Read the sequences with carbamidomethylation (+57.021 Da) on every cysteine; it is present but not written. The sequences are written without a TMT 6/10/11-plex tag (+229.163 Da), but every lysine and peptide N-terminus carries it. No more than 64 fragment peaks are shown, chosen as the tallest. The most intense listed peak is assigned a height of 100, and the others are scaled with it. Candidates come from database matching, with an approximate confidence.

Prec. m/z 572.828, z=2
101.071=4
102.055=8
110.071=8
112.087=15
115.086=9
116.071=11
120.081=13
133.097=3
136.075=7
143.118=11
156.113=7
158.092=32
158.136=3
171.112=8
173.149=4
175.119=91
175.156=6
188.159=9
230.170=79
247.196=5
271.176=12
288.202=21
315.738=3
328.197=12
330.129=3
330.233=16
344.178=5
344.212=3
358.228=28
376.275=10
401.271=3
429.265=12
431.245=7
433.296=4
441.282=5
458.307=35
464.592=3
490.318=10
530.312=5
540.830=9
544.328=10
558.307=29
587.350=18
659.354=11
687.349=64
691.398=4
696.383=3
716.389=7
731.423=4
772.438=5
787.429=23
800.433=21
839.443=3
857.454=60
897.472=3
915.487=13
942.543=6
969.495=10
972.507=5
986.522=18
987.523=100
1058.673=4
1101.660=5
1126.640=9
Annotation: y1 +R at 175.12 | y2 +L at 288.20 | y4 +LG at 458.31 | y5 +E at 587.35 | y6 +E at 716.39 | y7 +A at 787.43 | b1 +Q at 358.23 | b2 +A at 429.27 | b3 +E at 558.31 | b4 +E at 687.35 | b5 +L at 800.43 | b6 +G at 857.45 | y1-NH3 at 158.09 | y2-NH3 at 271.18 | y3-NH3 at 328.20 | y4-NH3 at 441.28 | b6-H2O at 839.44 | a1 at 330.23 | a2 at 401.27 | a3 at 530.31 | a4 at 659.35 | a5 at 772.44 | int(LG-CO) at 143.12 | int(LG) at 171.11 | int(AEE) at 330.13 | immonium Q at 101.07 | immonium E at 102.06 | immonium R-NH3 at 112.09 | intact tag at 230.17
Best match: QAEELGLR
Confidence in the match: firm, 99%
Runners-up: nothing close
PTMs: only the fixed ones
Calculated mass: 1143.6451 Da
Share of listed intensity explained: 66%
Backbone bonds with an ion: 7 of 7
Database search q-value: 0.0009
From protein: Anoctamin (NEMVEDRAFT_v1g244207, A7SBX8)
Location: 108-115
Protein's organism: Nematostella vectensis
Neutral mass: 1143.641 Da

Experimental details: The sample originates from Nematostella vectensis. Sample conditions: material: decellularized mesoglea (extracellular matrix). The enzyme used for digestion was trypsin. MS used: Q Exactive.